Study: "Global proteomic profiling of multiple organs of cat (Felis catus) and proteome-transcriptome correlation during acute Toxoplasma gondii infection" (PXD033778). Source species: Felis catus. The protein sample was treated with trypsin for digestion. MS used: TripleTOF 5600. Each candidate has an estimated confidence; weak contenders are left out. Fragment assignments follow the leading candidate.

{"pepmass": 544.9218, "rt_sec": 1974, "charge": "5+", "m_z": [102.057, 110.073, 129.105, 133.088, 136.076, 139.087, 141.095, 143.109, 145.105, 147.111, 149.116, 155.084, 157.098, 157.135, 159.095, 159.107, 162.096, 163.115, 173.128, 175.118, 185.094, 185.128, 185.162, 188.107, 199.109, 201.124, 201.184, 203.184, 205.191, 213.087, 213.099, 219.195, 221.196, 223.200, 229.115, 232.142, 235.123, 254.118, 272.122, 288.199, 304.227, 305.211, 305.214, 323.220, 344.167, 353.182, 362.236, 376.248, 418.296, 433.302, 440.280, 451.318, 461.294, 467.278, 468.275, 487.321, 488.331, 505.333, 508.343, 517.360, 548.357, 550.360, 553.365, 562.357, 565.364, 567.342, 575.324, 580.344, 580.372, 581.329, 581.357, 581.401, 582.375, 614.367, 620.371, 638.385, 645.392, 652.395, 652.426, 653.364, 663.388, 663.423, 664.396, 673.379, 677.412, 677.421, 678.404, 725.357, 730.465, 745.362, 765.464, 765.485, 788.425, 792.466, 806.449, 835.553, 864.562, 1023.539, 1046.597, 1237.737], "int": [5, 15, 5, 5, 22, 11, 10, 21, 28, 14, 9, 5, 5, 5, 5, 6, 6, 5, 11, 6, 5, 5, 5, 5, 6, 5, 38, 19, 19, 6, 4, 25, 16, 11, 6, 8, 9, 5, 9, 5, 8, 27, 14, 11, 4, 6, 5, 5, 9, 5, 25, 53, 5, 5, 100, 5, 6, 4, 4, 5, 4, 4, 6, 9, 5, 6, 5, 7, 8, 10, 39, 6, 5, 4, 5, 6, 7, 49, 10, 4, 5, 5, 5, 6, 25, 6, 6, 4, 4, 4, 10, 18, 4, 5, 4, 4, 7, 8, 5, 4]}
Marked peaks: 451.318 (y1) | 677.412 (y3) | 806.449 (y4) | 468.275 (b1) | 581.357 (b2) | 652.395 (b3) | 765.485 (b4) | 864.562 (b5) | 562.357 (y2-H2O) | 440.280 (a1) | 553.365 (a2) | 136.076 (immonium Y) | 305.211 (cleaved tag)
Best hit: (+304.21)-YIAIVSTTVETK(+304.21)EPEK(+304.21) [confident]
PTMs: an iTRAQ 8-plex tag on the N-terminus, an iTRAQ 8-plex tag on K12 and an iTRAQ 8-plex tag on K16
Elemental formula: C102[13C]21H206N27[15N]3O37
Calculated monoisotopic mass: 2719.5776 Da
Matched intensity: 36%
From protein: Rab GDP dissociation inhibitor (GDI2, A0ABI7Y7N5)
Organism: Felis catus
Observed mass: 2719.573 Da
Stretches of unproven order: S6-K12, P14-E15